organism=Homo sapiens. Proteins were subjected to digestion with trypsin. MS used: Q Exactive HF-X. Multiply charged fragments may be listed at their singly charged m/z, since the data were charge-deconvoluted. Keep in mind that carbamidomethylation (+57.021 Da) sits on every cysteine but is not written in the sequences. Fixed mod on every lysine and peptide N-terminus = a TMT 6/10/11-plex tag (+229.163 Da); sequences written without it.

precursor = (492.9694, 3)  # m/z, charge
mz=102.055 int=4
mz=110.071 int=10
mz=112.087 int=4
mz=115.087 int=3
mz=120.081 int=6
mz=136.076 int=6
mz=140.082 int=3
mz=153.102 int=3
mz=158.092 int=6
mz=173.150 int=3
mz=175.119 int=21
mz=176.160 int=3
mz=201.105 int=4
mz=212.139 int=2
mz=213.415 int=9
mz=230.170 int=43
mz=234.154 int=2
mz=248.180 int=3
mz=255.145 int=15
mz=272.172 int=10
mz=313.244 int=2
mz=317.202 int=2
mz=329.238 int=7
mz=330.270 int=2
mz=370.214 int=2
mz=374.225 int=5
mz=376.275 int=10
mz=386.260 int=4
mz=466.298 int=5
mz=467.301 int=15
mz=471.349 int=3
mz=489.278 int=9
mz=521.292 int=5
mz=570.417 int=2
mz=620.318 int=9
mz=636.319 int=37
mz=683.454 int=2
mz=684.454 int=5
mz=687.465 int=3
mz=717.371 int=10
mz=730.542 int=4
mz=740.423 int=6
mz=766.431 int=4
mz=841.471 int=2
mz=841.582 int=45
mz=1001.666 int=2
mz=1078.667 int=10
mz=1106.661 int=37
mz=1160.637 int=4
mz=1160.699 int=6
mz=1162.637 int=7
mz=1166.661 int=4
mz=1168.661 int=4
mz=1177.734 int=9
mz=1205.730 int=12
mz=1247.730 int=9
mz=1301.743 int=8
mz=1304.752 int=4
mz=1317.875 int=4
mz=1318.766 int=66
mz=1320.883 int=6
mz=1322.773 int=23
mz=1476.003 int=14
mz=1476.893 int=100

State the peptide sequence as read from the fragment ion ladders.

Given a precursor m/z of 492.9694 and a charge of 3+, the neutral mass equals 1475.886 Da.

Starting from water plus a proton (19.018), the y series reads from the C-terminus:
y1 175.119: +156.101 = R
y2 272.172: +97.053 = P
y ion 841.582: +569.410 = a stretch of undetermined residues
y ion 1160.699: +319.117 = a stretch of undetermined residues
From the last y ion to the whole peptide (MH+): 316.19 = S with the terminal +229.16

b series, read from the N-terminus, beginning at a proton (1.007):
b1 317.202: +316.195 = S with the terminal +229.16
b2 374.225: +57.023 = G
b3 521.292: +147.067 = F
b4 636.319: +115.027 = D
b6 1106.661: +470.342 = a gap that may be K(+229.16) + L/I (this step gives no order)
b7 1205.730: +99.069 = V
Delta mass, final b ion to full peptide (MH+ minus water): 253.15 = a gap that may be P + R (this step gives no order)

Putting the steps together: SGFD(470.342 Da)VPR. This is not a full sequence.

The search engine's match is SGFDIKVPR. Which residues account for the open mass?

IK[TMT6plex] weighs 470.342, for the gap of 470.342.
Whole peptide: calculated 1475.887 Da, measured 1475.886.

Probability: 0.99
Ions assigned:
112.087: imm R-NH3
120.081: imm F
158.092: y1-NH3
175.119: y1
230.170: whole tag
255.145: y2-NH3
272.172: y2
317.202: b1
374.225: b2
521.292: b3
570.417: int(IKV)
636.319: b4
841.582: y5
1078.667: a6
1106.661: b6
1160.699: y8
1177.734: a7
1205.730: b7
1476.893: precursor